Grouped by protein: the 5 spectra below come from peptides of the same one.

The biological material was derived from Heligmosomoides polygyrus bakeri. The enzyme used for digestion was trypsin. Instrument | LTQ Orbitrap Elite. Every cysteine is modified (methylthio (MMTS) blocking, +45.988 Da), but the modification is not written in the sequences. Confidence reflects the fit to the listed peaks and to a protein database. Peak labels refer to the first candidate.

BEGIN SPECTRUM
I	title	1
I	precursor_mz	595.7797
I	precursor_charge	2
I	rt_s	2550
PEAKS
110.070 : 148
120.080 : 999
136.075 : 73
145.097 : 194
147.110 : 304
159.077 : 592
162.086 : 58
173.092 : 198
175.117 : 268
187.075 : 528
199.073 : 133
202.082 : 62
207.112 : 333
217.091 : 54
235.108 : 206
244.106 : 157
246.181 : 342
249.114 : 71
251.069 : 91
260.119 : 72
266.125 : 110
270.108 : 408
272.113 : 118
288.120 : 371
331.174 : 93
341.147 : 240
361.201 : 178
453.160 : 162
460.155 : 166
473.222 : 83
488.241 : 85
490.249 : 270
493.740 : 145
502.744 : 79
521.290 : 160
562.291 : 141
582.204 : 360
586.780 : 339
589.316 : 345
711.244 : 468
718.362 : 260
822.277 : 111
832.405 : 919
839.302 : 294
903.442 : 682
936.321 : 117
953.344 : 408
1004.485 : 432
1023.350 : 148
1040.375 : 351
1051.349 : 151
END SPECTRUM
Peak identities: 145.097 (internal AT-CO) | 147.110 (y1) | 159.077 (a2) | 173.092 (internal AT) | 187.075 (b2) | 246.181 (y2) | 260.119 (a3) | 270.108 (b3-H2O) | 288.120 (b3) | 341.147 (b4-H2O) | 361.201 (y3) | 473.222 (y4-NH3) | 490.249 (y4) | 493.740 (y9-H2O(2+)) | 502.744 (y9(2+)) | 586.780 (p-H2O(2+)) | 589.316 (y5) | 718.362 (y6) | 832.405 (y7) | 903.442 (y8) | 1004.485 (y9)
Top candidate: DATANEVEDVK
Chance of being right: 99%

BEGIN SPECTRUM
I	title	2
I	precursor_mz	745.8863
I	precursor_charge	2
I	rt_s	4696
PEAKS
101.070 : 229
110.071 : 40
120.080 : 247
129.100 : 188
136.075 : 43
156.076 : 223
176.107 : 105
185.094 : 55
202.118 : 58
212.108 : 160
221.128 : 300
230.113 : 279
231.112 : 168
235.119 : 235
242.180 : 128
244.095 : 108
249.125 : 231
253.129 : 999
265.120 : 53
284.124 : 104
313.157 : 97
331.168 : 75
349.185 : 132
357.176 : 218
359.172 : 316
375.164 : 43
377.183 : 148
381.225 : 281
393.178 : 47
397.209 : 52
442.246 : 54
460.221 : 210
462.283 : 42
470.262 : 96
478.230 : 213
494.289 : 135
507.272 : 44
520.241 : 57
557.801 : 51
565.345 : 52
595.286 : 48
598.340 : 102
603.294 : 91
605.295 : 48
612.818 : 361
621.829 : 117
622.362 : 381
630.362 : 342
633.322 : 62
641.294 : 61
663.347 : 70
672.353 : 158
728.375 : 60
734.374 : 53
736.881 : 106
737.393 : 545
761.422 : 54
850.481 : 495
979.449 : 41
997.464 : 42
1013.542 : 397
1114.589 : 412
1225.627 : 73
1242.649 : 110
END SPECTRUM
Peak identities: 101.070 (Imm-Q) | 110.071 (Imm-H) | 120.080 (Imm-F) | 136.075 (Imm-Y) | 156.076 (y1) | 202.118 (internal TQ-CO) | 221.128 (a2) | 230.113 (internal TQ) | 231.112 (b2-H2O) | 235.119 (y2-H2O) | 244.095 (internal DGA) | 249.125 (b2) | 253.129 (y2) | 265.120 (internal TY) | 349.185 (a3) | 357.176 (internal LDGA) | 359.172 (b3-H2O) | 375.164 (internal QTY-H2O) | 377.183 (b3) | 381.225 (y3) | 393.178 (internal QTY) | 460.221 (b4-H2O) | 478.230 (b4) | 507.272 (y9(2+)) | 557.801 (y10(2+)) | 565.345 (y5) | 612.818 (y11-H2O(2+)) | 621.829 (y11(2+)) | 622.362 (y6) | 641.294 (b5) | 663.347 (y12-H2O(2+)) | 672.353 (y12(2+)) | 736.881 (p-H2O(2+)) | 737.393 (y7) | 850.481 (y8) | 979.449 (b9-H2O) | 997.464 (b9) | 1013.542 (y9) | 1114.589 (y10) | 1225.627 (y11-NH3) | 1242.649 (y11)
Top candidate: FTQTYLDGALKPH
Chance of being right: 99%

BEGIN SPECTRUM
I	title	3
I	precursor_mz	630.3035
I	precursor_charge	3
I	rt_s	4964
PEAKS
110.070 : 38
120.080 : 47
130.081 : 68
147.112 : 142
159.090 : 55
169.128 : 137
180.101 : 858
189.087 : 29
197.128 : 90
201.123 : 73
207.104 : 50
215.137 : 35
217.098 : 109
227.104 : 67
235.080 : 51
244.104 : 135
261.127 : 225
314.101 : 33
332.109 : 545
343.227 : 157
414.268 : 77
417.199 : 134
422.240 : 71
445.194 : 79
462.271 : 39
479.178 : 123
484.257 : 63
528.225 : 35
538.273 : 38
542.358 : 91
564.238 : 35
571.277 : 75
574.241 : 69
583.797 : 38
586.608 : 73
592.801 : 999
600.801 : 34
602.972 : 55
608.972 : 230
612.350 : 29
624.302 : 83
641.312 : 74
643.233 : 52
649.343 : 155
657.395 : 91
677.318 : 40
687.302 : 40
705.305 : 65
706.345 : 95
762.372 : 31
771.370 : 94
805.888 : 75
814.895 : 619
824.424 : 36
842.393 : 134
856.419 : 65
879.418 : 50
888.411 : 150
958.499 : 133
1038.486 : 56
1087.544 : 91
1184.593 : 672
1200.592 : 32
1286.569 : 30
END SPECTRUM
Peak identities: 147.112 (y1) | 159.090 (Imm-W) | 197.128 (b2-CH4SO) | 227.104 (internal PE) | 261.127 (b2) | 314.101 (internal SED-H2O) | 332.109 (internal SED) | 414.268 (y4) | 422.240 (y7(2+)) | 445.194 (internal SEDI) | 583.797 (y10-H2O(2+)) | 592.801 (y10(2+)) | 608.972 (p-CH4SO(3+)) | 624.302 (p-H2O(3+)) | 641.312 (b6-CH4SO) | 643.233 (internal PEDWD) | 649.343 (y11(2+)) | 657.395 (y6) | 677.318 (a6) | 687.302 (b6-H2O) | 705.305 (b6) | 762.372 (y13-H2O(2+)) | 771.370 (y13(2+)) | 805.888 (y14-H2O(2+)) | 814.895 (y14(2+)) | 888.411 (y15(2+)) | 958.499 (y8) | 1087.544 (y9) | 1184.593 (y10)
Top candidate: LM[+15.9949]SEDIPEDWDKAPVK
Chance of being right: 99%

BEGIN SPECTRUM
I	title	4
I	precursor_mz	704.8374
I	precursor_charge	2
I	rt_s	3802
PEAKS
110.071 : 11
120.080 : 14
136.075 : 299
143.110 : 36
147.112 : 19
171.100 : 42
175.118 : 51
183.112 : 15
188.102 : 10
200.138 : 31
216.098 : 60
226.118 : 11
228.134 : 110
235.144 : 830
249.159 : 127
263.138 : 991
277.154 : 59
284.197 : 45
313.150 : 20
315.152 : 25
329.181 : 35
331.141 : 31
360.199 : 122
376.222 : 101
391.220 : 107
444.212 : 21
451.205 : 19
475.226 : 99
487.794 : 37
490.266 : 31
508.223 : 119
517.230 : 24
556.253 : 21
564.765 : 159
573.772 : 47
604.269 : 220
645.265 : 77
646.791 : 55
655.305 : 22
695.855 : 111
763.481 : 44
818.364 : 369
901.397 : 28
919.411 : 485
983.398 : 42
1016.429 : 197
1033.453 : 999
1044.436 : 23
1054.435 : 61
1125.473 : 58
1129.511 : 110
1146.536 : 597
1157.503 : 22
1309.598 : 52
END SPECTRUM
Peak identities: 136.075 (Imm-Y) | 175.118 (y1) | 188.102 (internal NT-CO) | 200.138 (internal IN-CO) | 216.098 (internal NT) | 228.134 (internal IN) | 235.144 (a2) | 249.159 (internal YI-CO) | 263.138 (b2) | 277.154 (internal YI) | 329.181 (internal INT) | 360.199 (y3) | 376.222 (b3) | 444.212 (internal INTD) | 451.205 (y8-H2O(2+)) | 475.226 (y4) | 490.266 (b4) | 508.223 (y9-H2O(2+)) | 517.230 (y9(2+)) | 564.765 (y10-H2O(2+)) | 573.772 (y10(2+)) | 604.269 (y5) | 646.791 (y11-NH3(2+)) | 655.305 (y11(2+)) | 818.364 (y7) | 901.397 (y8-H2O) | 919.411 (y8) | 1016.429 (y9-NH3) | 1033.453 (y9) | 1129.511 (y10-NH3) | 1146.536 (y10) | 1309.598 (y11)
Top candidate: VYINTDVEDNAR
Chance of being right: 99%

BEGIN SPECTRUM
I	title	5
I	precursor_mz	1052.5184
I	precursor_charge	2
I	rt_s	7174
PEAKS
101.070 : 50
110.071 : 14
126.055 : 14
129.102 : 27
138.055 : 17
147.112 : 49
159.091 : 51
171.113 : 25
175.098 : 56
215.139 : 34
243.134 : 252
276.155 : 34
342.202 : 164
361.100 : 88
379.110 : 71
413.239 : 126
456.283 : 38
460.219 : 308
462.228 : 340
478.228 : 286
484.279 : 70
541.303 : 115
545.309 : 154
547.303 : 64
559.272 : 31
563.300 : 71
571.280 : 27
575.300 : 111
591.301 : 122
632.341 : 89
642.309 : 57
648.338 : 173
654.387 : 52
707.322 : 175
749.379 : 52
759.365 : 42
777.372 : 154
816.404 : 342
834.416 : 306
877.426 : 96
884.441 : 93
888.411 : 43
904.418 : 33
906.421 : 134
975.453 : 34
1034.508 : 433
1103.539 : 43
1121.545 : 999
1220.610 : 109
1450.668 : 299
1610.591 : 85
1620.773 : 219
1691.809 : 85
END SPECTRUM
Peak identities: 129.102 (y1-H2O) | 147.112 (y1) | 171.113 (internal VA) | 215.139 (a2) | 243.134 (b2) | 342.202 (b3) | 413.239 (b4) | 456.283 (a5) | 484.279 (b5) | 541.303 (b6) | 654.387 (b7) | 707.322 (y7) | 877.426 (y9) | 884.441 (b9) | 1103.539 (y11-H2O) | 1121.545 (y11) | 1220.610 (y12) | 1450.668 (y14) | 1620.773 (y16) | 1691.809 (y17)
Top candidate: LEVAAGIDDVPFGISSEDAAK
Chance of being right: 90%

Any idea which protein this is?
protein disulfide-isomerase (HPBE_LOCUS6202, A0A183FHF8).

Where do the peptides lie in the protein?
LEVAAGIDDVPFGISSEDAAK (209-229), VYINTDVEDNAR (325-336), FTQTYLDGALKPH (378-390), LMSEDIPEDWDKAPVK (391-406), DATANEVEDVK (462-472).

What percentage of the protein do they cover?
73 of 533 residues, which is 14%.